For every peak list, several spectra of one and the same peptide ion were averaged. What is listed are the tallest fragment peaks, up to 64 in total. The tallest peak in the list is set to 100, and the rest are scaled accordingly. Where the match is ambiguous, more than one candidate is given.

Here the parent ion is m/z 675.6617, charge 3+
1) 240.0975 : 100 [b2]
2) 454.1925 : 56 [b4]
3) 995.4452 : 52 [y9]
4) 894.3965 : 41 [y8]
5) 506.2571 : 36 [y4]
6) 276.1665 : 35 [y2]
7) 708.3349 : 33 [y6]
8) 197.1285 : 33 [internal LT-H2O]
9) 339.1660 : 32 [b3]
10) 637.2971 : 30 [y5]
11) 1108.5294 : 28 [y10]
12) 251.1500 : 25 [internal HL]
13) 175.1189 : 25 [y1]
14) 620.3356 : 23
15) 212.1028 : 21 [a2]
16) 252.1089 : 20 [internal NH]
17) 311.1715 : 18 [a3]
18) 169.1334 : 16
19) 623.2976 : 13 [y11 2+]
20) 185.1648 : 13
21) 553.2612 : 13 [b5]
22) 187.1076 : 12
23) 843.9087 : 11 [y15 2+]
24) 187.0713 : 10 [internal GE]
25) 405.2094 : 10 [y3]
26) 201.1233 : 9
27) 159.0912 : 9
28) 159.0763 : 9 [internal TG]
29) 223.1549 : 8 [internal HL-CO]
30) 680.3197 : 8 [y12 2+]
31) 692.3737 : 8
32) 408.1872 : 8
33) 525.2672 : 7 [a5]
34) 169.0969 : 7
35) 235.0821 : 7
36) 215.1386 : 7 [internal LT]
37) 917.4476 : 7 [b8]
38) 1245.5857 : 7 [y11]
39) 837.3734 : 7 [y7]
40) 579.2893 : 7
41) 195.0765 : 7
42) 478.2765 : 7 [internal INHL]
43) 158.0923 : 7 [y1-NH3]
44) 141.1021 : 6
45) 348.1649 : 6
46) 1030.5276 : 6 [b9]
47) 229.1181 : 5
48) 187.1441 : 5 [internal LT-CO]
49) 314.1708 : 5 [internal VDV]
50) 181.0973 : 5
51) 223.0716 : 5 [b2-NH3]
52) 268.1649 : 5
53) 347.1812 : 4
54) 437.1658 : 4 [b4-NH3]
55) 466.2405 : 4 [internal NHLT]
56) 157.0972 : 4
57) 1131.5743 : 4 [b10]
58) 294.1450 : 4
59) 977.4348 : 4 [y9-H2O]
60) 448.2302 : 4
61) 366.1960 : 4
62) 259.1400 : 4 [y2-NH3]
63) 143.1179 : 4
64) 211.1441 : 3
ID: Q(pyro)QVDVINHLTGEAMTETR (prob. 0.99)
Modifications: cyclisation to pyroglutamate on Q1; Protein's organism: Escherichia coli; Residues whose order the peaks leave open: Q1-Q2

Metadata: The sample analysed here came from Escherichia coli. The fragments were produced by HCD.